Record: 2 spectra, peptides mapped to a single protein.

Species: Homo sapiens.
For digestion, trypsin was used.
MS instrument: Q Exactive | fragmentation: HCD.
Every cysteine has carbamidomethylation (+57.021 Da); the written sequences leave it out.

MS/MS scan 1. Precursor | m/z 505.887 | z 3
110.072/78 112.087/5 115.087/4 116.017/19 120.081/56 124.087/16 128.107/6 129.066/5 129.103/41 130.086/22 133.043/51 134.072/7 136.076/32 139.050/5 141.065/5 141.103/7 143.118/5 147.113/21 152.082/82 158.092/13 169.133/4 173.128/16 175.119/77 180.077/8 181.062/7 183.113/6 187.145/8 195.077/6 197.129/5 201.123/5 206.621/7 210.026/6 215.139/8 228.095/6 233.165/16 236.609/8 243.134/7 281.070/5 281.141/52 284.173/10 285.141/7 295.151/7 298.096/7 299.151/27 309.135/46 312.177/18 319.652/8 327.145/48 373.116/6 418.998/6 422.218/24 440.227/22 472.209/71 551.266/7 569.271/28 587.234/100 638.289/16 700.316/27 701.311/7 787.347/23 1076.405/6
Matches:
1) [Acetyl]-HFIECSLDCHR, 0.90
Peak identities:
* 110.072 = immonium H
* 112.087 = immonium R-NH3
* 120.081 = immonium F
* 133.043 = immonium C(cam)
* 152.082 = a1
* 158.092 = y1-NH3
* 173.128 = internal SL-CO
* 175.119 = y1
* 180.077 = b1
* 183.113 = internal SL-H2O
* 201.123 = internal SL
* 215.139 = internal IE-CO
* 228.095 = y3-NH3++
* 236.609 = y3++
* 243.134 = internal IE
* 285.141 = b4++
* 295.151 = y2-NH3
* 298.096 = internal CH
* 299.151 = a2
* 309.135 = b2-H2O
* 312.177 = y2
* 327.145 = b2
* 422.218 = b3-H2O
* 440.227 = b3
* 472.209 = y3
* 551.266 = b4-H2O
* 569.271 = b4
* 587.234 = y4
* 700.316 = y5
* 787.347 = y6
* 1076.405 = y8

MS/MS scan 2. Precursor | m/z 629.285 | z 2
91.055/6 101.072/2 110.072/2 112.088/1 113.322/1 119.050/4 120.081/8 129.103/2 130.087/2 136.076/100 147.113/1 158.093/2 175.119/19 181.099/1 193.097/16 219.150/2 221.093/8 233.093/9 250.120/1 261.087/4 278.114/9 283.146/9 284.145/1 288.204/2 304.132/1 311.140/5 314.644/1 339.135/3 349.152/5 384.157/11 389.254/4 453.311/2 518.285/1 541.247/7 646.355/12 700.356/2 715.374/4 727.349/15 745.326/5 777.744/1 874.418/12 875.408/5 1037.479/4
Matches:
1) GYYFVSGGHDR, 0.99
Peak identities:
* 110.072 = immonium H
* 112.088 = immonium R-NH3
* 120.081 = immonium F
* 136.076 = immonium Y
* 158.093 = y1-NH3
* 175.119 = y1
* 193.097 = a2
* 221.093 = b2
* 283.146 = internal YF-CO
* 311.140 = internal YF
* 314.644 = y6++
* 384.157 = b3
* 541.247 = y5
* 727.349 = y7
* 874.418 = y8
* 1037.479 = y9

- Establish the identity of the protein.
  Transcription initiation factor TFIID subunit 5 (TAF5, Q15542).

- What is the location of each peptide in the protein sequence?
  HFIECSLDCHR (223-233), GYYFVSGGHDR (597-607).

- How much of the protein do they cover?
  covered=22; length=800 residues; coverage=3%